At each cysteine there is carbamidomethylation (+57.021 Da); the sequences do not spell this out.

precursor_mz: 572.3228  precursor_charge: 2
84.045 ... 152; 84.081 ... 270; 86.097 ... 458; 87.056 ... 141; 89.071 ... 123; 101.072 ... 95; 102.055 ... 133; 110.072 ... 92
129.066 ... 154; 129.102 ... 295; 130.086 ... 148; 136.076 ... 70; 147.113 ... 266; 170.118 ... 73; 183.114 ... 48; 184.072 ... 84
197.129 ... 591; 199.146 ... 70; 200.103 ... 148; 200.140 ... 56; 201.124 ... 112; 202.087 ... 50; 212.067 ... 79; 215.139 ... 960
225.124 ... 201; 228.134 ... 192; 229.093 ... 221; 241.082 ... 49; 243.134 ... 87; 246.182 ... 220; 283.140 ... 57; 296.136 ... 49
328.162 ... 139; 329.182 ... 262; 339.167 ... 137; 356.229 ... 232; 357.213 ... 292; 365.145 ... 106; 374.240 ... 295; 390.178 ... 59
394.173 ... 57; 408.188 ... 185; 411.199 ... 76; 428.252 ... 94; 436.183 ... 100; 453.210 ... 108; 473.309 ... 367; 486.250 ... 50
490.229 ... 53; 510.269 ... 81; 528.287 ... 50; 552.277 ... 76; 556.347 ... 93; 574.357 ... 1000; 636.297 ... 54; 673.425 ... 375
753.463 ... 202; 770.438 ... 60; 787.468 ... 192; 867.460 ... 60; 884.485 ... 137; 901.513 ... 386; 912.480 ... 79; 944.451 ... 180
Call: EINNVTVQVK
Confidence: 0.99
PTMs: none | Explained intensity: 73% | Backbone bonds with an ion: 8 of 9 | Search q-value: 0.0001 | Order not shown by the fragments: E1-I2
Annotated peaks:
84.045 immonium E-H2O
84.081 immonium K-NH3
86.097 immonium L/I
87.056 immonium N
101.072 immonium Q
102.055 a1
129.102 y1-H2O
130.086 y1-NH3
147.113 y1
183.114 internal-VT-H2O
200.140 internal-IN-CO
201.124 internal-VT
215.139 a2
225.124 b2-H2O
228.134 internal-IN
229.093 internal-NN
243.134 b2
246.182 y2
328.162 internal-NNV
329.182 a3
339.167 b3-H2O
356.229 y3-H2O
357.213 y3-NH3
374.240 y3
428.252 internal-VTVQ
453.210 b4-H2O
473.309 y4
552.277 b5-H2O
556.347 y5-H2O
574.357 y5
673.425 y6
770.438 y7-NH3
787.468 y7
884.485 y8-NH3
901.513 y8

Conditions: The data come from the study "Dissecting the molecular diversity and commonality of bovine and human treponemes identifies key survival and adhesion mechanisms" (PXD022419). Enzyme: trypsin. Source instrument: Q Exactive.